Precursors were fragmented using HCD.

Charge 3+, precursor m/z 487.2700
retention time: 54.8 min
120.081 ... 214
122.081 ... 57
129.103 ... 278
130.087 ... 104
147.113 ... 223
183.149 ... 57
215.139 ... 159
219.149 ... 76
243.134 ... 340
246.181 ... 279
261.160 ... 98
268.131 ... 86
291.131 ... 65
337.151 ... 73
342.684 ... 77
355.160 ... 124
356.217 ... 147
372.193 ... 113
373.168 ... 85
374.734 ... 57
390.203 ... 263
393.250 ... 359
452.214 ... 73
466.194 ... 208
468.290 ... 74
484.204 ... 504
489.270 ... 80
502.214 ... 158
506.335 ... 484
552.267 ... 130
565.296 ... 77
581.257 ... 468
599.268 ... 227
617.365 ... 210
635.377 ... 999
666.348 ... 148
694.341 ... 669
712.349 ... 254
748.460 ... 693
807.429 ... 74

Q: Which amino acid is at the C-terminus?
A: Lysine, K.

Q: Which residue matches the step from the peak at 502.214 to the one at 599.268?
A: The residue matching the gap of 97.054 is proline (P), residue mass 97.053.

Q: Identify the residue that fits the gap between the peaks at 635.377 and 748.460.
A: The residue matching the gap of 113.083 is leucine or isoleucine (L/I), residue mass 113.084.

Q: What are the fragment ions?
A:
- y1 +K, 147.11
- y2 +V, 246.18
- y3 +F, 393.25
- y4 +L, 506.34
- y5 +E, 635.38
- y6 +I, 748.46
- y6++, 374.73
- b3 +EDK, 373.17
- b4 +E, 502.21
- b5 +P, 599.27
- b6 +L, 712.35
- y1-H2O, 129.10
- y1-NH3, 130.09
- y5-H2O, 617.37
- b3-H2O, 355.16
- b4-H2O, 484.20
- b5-H2O, 581.26
- b5-H2O++, 291.13
- b6-H2O, 694.34
- b7-H2O, 807.43
- internal IE-CO, 215.14
- internal IE, 243.13
- internal LF, 261.16
- internal LIE, 356.22
- internal ELF-H2O, 372.19
- internal ELF, 390.20
- internal ELFV, 489.27
- imm. F, 120.08

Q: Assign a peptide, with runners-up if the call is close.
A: EDKEPLIELFVK
Est. probability: 90%

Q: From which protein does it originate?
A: Chloride intracellular channel protein 4 (CLIC4, Q9Y696), residues 13 to 24.